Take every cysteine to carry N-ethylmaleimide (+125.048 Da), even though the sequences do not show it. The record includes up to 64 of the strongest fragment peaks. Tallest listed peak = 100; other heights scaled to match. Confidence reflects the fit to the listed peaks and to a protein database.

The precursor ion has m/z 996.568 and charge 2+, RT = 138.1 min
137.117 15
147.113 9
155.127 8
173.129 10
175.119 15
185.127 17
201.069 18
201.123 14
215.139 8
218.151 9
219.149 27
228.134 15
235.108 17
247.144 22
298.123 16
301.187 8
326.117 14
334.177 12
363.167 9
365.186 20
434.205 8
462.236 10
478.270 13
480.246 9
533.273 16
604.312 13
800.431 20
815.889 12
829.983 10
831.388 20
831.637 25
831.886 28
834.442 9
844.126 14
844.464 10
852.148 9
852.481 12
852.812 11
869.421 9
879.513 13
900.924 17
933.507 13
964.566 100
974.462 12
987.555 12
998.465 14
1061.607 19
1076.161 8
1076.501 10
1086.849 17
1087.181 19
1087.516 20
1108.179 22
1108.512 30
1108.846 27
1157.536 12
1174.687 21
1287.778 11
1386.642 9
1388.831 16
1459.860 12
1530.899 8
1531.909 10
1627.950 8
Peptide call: YAVGAAATILKVDQIIM[Oxidation]AK
Certainty: 99%
Calculated monoisotopic mass: 1991.1125 Da
Bonds covered: 14 of 18
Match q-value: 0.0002
Source protein: T-complex protein 1 subunit theta (CCT8, Q7K3J0)
Location: 511-529
Species: Drosophila melanogaster
What each peak is:
| m/z | ion |
|---|---|
| 147.113 | y_1 |
| 201.123 | y_2-NH3 |
| 218.151 | y_2 |
| 228.134 | int AVG |
| 235.108 | b_2 |
| 301.187 | y_3-CH4SO |
| 334.177 | b_3 |
| 365.186 | y_3 |
| 462.236 | b_5 |
| 478.270 | y_4 |
| 533.273 | b_6 |
| 604.312 | b_7 |
| 800.431 | b_9-H2O |
| 829.983 | y_16(2+) |
| 834.442 | y_7 |
| 879.513 | y_17(2+) |
| 933.507 | y_8 |
| 964.566 | parent-CH4SO(2+) |
| 987.555 | parent-H2O(2+) |
| 1061.607 | y_9 |
| 1174.687 | y_10 |
| 1287.778 | y_11 |
| 1388.831 | y_12 |
| 1459.860 | y_13 |
| 1530.899 | y_14 |
| 1531.909 | y_14 M+1 |
| 1627.950 | b_16 |

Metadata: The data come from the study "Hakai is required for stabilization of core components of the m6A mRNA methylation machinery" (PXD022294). The sample under study is from Drosophila melanogaster. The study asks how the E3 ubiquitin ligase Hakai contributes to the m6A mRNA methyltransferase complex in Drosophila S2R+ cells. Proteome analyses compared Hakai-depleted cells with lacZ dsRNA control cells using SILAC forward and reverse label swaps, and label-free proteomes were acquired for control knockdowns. Sample details: strain: S2R+; material: cells; silac mix: Hakai knockdown (heavy) vs lacZ control knockdown (light), forward. Digest: trypsin. Acquired on Q Exactive Plus with HCD.